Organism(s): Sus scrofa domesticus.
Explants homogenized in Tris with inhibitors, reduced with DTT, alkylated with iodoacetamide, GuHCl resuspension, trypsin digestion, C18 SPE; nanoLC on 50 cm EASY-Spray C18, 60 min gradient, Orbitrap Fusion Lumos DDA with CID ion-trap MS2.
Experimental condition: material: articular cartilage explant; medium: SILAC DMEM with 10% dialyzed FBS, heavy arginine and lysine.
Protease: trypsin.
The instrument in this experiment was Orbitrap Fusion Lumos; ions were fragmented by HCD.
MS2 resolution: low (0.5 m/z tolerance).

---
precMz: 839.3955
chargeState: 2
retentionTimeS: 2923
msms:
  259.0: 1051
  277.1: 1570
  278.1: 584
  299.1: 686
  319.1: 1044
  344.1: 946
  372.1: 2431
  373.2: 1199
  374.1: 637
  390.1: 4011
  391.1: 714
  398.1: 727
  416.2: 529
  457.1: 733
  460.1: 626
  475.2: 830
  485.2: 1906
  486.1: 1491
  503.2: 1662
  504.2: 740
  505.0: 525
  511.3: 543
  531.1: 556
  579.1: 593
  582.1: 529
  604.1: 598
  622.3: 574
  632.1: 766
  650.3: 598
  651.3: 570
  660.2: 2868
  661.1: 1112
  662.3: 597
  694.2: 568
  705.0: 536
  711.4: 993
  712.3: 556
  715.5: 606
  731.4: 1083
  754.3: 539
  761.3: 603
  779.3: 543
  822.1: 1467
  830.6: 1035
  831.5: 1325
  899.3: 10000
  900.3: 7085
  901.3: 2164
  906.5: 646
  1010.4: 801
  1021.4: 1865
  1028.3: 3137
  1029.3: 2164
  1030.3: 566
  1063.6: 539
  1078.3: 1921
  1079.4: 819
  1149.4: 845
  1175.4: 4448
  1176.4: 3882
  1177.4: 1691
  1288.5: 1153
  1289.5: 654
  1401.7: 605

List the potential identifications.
{"EM[Oxidation]LLFEPAAPEDSGR": "99%"}

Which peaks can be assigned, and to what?
899.3 -> y(9) | 900.3 -> y(9) isotope | 1175.4 -> y(11) | 390.1 -> b(3) | 1176.4 -> y(11) isotope | 1028.3 -> y(10) | 660.2 -> y(6) | 372.1 -> b(3)-H2O | 1029.3 -> y(10) isotope | 485.2 -> b(4)-H2O | 503.2 -> b(4) | 277.1 -> b(2) | 1288.5 -> y(12) | 661.1 -> y(6) isotope | 731.4 -> y(7) | 259.0 -> b(2)-H2O | 319.1 -> y(3) | 830.6 -> precursor-H2O++ | 475.2 -> a(4) | 1010.4 -> y(10)-H2O | 632.1 -> b(5)-H2O | 504.2 -> b(4) isotope | 391.1 -> b(3) isotope | 1289.5 -> y(12) isotope | 1401.7 -> y(13) | 761.3 -> b(6)-H2O | 650.3 -> b(5) | 622.3 -> a(5) | 779.3 -> b(6) | 416.2 -> y(4)-H2O

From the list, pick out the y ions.
y3, y6, y7, y9, y10, y11, y12 and y13.

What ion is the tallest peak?
m/z 899.3 is identified as y(9), representing the last 9 residues (PAAPEDSGR), charge 1+.